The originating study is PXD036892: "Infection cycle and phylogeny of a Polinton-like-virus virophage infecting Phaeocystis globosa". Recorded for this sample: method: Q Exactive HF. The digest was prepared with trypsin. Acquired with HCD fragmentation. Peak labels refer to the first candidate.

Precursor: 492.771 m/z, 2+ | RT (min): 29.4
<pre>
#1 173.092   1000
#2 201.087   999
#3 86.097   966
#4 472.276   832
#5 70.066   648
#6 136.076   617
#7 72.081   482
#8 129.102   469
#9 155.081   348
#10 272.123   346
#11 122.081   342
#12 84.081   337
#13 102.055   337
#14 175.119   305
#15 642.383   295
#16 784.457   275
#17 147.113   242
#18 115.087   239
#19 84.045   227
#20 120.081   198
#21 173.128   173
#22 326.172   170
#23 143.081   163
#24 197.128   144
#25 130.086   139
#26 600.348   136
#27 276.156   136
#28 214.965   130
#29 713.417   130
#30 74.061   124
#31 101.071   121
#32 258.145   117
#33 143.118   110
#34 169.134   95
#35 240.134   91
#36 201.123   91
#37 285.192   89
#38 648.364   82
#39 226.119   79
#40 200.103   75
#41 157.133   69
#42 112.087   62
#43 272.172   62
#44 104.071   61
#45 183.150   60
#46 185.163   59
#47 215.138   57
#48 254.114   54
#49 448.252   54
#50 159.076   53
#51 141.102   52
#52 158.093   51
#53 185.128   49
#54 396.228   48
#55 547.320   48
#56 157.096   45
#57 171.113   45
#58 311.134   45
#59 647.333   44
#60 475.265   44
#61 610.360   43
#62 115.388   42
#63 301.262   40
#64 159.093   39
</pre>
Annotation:
| m/z | ion |
|---|---|
| 70.07 | P immonium |
| 72.08 | V immonium |
| 84.05 | E-H2O immonium |
| 84.08 | K-NH3 immonium |
| 86.10 | L/I immonium |
| 102.06 | E immonium |
| 115.09 | int AA-CO |
| 129.10 | y1-H2O |
| 130.09 | y1-NH3 |
| 143.08 | int AA |
| 143.12 | int GL-CO |
| 147.11 | y1 |
| 169.13 | int PV-CO |
| 171.11 | int GL |
| 173.09 | a2 |
| 197.13 | int PV |
| 200.10 | int AAG |
| 201.09 | b2 |
| 254.11 | b3-H2O |
| 258.15 | y2-H2O |
| 272.12 | b3 |
| 276.16 | y2 |
| 326.17 | int PVE |
| 448.25 | y9-H2O++ |
| 472.28 | y4 |
| 642.38 | y6 |
| 713.42 | y7 |
| 784.46 | y8 |
Top hit: AEAAGLPVEK
Estimated confidence: confident
Runners-up: none
Mods: none
Formula: C43H73N11O15
Share of listed intensity explained: 70%
Backbone bonds with an ion: 6 of 9
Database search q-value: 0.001
Protein match: SEC63 domain-containing protein (PANT1444_LOCUS11892, A0A7S0ES92)
Location: 98-107
Neutral mass: 983.527 Da
Stretches of unproven order: A1-E2, G5-L6, P7-V8